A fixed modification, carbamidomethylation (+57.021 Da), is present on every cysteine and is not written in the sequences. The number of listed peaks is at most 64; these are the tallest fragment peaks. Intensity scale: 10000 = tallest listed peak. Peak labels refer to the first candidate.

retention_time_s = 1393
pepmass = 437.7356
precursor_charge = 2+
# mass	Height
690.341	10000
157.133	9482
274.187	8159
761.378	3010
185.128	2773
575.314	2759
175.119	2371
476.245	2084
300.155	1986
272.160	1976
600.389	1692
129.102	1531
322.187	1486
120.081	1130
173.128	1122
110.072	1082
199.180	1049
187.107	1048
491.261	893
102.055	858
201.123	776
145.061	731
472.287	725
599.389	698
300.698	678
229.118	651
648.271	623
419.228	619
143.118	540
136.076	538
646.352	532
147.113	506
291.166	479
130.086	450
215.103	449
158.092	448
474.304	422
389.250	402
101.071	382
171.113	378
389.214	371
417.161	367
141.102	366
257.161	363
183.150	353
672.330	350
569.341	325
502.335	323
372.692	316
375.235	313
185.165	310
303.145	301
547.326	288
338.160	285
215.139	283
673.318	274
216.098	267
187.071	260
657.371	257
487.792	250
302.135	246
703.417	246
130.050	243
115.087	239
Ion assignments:
175.119  y1 +R
274.187  y2 +V
389.214  y3 +D
476.245  y4 +S
575.314  y5 +V
690.341  y6 +D
185.128  b2 +AL
300.155  b3 +D
158.092  y1-NH3
257.161  y2-NH3
672.330  y6-H2O
673.318  y6-NH3
157.133  a2
272.160  a3
187.107  internal VS
201.123  internal LD-CO
215.103  internal DV
229.118  internal LD
302.135  internal DVS
417.161  internal DVSD
Putative IDs:
1. ALDVSDVR (confidence 0.99)
Modifications: none
Theoretical neutral mass: 873.4556 Da
Error: +1.2 ppm
Intensity explained: 63%
Measured neutral mass: 873.457 Da
Order not fixed by the main ion series: A1-L2

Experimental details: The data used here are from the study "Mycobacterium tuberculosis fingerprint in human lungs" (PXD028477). Organisms in this study: Homo sapiens and Mycobacterium tuberculosis H37Rv. Conditions of this sample: material: exhaled breath condensate; extract: total protein, trypsin digest. Proteins were subjected to digestion with trypsin. The peptides were measured on Q Exactive HF-X.